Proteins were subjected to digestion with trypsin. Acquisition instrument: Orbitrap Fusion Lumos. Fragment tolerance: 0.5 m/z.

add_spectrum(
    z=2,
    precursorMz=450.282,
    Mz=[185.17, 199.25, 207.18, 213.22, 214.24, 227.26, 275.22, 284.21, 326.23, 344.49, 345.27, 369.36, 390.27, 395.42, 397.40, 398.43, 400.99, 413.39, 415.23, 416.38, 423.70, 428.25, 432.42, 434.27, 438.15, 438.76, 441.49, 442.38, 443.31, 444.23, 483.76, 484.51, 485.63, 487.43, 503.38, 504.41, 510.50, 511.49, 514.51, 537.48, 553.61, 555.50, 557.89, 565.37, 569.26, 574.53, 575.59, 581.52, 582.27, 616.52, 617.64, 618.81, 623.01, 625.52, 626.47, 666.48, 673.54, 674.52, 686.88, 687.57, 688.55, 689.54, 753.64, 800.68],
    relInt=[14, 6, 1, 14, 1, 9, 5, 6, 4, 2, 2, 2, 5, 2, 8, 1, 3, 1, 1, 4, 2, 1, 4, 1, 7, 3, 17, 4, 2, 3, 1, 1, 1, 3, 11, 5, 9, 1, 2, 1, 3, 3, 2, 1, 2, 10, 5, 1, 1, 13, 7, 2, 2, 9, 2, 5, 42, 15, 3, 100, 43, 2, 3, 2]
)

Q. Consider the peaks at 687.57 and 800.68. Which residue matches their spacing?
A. Measured gap 113.11 versus residue mass 113.08: a match to leucine or isoleucine (L/I).

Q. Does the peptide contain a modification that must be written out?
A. No, none.

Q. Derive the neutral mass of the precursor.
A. The m/z less the proton mass (1.00728), all multiplied by 2, is 898.549 Da.

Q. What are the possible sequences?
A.
#1 VIALLDQK, probability 99%

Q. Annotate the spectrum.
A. 687.57 y6 | 688.55 y6 13C | 441.49 p-H2O 2+ | 213.22 b2 | 185.17 a2 | 616.52 y5 | 503.38 y4 | 510.50 b5 | 625.52 b6 | 397.40 b4 | 617.64 y5 13C | 284.21 b3 | 390.27 y3 | 275.22 y2 | 504.41 y4 13C | 753.64 b7 | 400.99 y7 2+ | 344.49 y6 2+ | 626.47 b6 13C | 800.68 y7 | 369.36 a4 | 398.43 b4 13C | 511.49 b5 13C

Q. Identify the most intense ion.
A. For m/z 687.57, the assignment is y6: the last 6 residues (ALLDQK), charge 1+.

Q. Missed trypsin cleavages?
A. None.